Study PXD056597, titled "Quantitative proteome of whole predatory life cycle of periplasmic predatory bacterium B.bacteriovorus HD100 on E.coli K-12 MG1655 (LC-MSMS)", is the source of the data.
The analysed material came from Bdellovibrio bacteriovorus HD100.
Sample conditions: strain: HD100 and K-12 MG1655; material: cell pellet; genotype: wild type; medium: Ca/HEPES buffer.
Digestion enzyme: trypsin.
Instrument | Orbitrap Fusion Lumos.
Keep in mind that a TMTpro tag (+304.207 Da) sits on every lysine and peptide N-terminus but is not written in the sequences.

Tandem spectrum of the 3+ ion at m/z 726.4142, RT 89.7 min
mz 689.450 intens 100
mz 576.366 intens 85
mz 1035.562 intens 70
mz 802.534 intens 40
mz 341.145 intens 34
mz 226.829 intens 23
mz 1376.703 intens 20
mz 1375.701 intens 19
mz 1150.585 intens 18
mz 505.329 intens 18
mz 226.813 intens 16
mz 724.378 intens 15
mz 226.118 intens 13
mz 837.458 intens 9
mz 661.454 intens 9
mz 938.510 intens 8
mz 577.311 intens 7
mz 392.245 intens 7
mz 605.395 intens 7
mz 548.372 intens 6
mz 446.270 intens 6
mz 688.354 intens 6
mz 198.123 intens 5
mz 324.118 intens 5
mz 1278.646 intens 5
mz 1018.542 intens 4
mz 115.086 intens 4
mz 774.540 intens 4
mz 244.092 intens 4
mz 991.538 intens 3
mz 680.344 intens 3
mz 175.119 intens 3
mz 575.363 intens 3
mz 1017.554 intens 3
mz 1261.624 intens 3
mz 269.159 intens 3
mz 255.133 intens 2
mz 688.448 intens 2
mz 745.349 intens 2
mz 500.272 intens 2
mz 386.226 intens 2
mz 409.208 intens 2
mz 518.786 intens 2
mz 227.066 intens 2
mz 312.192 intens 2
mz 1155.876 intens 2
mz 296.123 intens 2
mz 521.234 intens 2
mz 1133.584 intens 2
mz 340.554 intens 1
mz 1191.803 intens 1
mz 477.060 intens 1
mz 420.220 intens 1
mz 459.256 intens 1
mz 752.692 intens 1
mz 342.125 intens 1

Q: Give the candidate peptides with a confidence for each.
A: SLAIIPQDPTLFMGTIR, 99%

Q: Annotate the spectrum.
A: [(175.119, "y1+"), (446.270, "y4+"), (577.311, "y5+"), (724.378, "y6+"), (837.458, "y7+"), (938.510, "y8+"), (1035.562, "y9+"), (1150.585, "y10+"), (1278.646, "y11+"), (1375.701, "y12+"), (688.354, "y12++"), (392.245, "b1+"), (505.329, "b2+"), (576.366, "b3+"), (689.450, "b4+"), (802.534, "b5+"), (1017.554, "y9-H2O+"), (1018.542, "y9-NH3+"), (1261.624, "y11-NH3+"), (548.372, "a3+"), (661.454, "a4+"), (774.540, "a5+"), (198.123, "int. PQ-CO"), (226.118, "int. PQ"), (244.092, "int. QD"), (312.192, "int. PTL"), (341.145, "int. PQD"), (459.256, "int. PTLF"), (1376.703, "y12+ 13C")]

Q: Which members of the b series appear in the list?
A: b1, b2, b3, b4 and b5.

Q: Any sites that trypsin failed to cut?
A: None were missed.

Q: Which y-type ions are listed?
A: y1, y4, y5, y6, y7, y8, y9, y10, y11 and y12.